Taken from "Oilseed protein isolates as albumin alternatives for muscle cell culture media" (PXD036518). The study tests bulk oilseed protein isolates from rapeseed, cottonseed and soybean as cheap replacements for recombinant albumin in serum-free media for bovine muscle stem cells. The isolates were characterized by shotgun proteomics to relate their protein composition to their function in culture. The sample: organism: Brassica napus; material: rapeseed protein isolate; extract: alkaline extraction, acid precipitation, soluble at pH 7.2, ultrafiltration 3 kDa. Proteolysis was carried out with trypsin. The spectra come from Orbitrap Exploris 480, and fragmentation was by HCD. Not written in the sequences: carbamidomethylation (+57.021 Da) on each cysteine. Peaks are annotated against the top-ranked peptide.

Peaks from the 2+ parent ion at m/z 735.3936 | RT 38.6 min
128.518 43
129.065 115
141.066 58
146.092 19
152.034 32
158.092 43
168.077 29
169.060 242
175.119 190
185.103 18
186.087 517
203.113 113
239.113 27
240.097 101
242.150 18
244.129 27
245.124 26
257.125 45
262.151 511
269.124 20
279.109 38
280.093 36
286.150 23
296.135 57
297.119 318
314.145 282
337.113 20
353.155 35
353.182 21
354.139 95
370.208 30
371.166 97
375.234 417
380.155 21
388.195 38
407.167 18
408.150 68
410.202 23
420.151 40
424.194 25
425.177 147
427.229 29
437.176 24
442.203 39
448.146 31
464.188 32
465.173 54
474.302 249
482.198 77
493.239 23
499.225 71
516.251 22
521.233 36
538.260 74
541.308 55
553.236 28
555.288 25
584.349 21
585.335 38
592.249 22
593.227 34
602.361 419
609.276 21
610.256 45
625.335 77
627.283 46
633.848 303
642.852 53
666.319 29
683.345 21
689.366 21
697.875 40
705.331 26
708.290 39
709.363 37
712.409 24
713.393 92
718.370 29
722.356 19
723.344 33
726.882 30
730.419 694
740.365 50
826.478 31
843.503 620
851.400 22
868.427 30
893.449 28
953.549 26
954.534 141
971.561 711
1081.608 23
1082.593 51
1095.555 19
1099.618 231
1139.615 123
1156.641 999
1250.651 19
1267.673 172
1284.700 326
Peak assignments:
175.119 → y1
375.234 → y3
474.302 → y4
602.361 → y5
730.419 → y7
1284.700 → y12
186.087 → b2
1095.555 → b11
584.349 → y5-H2O
585.335 → y5-NH3
712.409 → y7-H2O
713.393 → y7-NH3
1267.673 → y12-NH3
633.848 → y12-H2O++
168.077 → b2-H2O
169.060 → b2-NH3
158.092 → a2
726.882 → precursor-NH3++
257.125 → internal AGQ
314.145 → internal GAGQ
Likeliest peptide: ANLNNRGAGQVSLR (85%)
Modified residues: none | Elemental formula: C59H104N24O20 | Calculated monoisotopic mass: 1468.7859 Da | Mass error: -9.0 ppm | Explained intensity: 39% | Bonds covered: 6 of 13 | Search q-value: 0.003 | Order not fixed by the main ion series: A1-N2, L3-G7, A8-G9, S12-L13